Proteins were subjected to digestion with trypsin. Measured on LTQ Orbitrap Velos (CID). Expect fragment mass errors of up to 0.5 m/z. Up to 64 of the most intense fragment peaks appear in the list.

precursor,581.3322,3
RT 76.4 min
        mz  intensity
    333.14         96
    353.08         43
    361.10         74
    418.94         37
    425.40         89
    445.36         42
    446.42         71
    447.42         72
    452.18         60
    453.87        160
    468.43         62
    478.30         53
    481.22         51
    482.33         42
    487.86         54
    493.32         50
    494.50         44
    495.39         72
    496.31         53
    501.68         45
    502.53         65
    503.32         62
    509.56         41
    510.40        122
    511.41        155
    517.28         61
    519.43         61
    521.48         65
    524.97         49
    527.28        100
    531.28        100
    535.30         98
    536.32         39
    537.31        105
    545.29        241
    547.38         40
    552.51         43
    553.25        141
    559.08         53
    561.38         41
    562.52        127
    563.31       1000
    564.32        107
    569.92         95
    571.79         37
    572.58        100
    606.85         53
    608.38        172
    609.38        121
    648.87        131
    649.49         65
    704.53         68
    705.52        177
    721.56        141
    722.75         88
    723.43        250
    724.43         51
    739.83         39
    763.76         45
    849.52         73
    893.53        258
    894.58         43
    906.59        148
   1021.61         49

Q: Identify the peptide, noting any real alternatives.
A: NPLGIILQGINYLEGK
Confidence: very strong, 99%

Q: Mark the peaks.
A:
y3 333.14
y4 446.42
y5 609.38
y6 723.43
y8 893.53
y8^2+ 447.42
y9 1021.61
y9^2+ 511.41
b5 495.39
b6 608.38
b7 721.56
b8 849.52
b8^2+ 425.40
b9 906.59
b9^2+ 453.87
b10^2+ 510.40
b12^2+ 648.87
b13^2+ 705.52
b5-17 478.30
b7-17 704.53
y6 M+1 724.43
y8 M+1 894.58

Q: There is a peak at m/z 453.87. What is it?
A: Peak at m/z 453.87, assigned b9^2+: the first 9 residues (NPLGIILQG), charge 2+.

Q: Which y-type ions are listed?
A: y3, y4, y5, y6, y8 and y9.